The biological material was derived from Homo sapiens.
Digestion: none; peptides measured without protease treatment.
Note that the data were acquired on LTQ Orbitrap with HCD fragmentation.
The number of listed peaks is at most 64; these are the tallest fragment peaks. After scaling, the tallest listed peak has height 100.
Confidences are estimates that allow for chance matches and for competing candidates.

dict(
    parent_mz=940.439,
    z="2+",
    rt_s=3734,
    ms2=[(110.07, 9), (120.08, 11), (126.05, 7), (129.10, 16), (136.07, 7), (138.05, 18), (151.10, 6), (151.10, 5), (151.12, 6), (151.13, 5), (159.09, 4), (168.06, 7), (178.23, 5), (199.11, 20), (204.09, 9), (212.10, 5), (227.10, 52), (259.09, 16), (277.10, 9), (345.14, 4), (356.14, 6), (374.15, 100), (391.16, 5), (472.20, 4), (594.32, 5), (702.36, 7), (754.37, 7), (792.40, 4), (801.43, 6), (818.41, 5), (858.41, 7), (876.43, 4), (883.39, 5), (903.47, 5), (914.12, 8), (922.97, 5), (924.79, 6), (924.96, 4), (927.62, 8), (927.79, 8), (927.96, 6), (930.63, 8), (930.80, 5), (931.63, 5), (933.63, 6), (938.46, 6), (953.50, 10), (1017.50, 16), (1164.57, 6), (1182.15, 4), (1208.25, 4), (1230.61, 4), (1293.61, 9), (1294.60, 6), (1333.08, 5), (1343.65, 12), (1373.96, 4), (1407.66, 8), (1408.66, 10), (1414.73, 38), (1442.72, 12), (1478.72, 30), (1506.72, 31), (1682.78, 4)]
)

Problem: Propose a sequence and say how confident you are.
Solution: {"IEGRVM(ox)VTDFENVPEE": "very strong, 99%"}

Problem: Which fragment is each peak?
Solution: y2 at 277.10, y3 at 374.15, b6 at 702.36, b7 at 801.43, b9 at 1017.50, b10 at 1164.57, b11 at 1293.61, b12 at 1407.66, b13 at 1506.72, y2-18 at 259.09, y3-18 at 356.14, b9-64 at 953.50, b12-64 at 1343.65, b13-64 at 1442.72, b15-17^2+ at 858.41, a13 at 1478.72, int FEN at 391.16, Imm-F at 120.08, b12 iso1 at 1408.66

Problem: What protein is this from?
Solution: Proprotein convertase subtilisin/kexin type 9 (PCSK9, Q8NBP7), residues 196 to 211.

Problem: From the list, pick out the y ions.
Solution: y2 and y3.

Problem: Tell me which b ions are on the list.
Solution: b6, b7, b9, b10, b11, b12 and b13.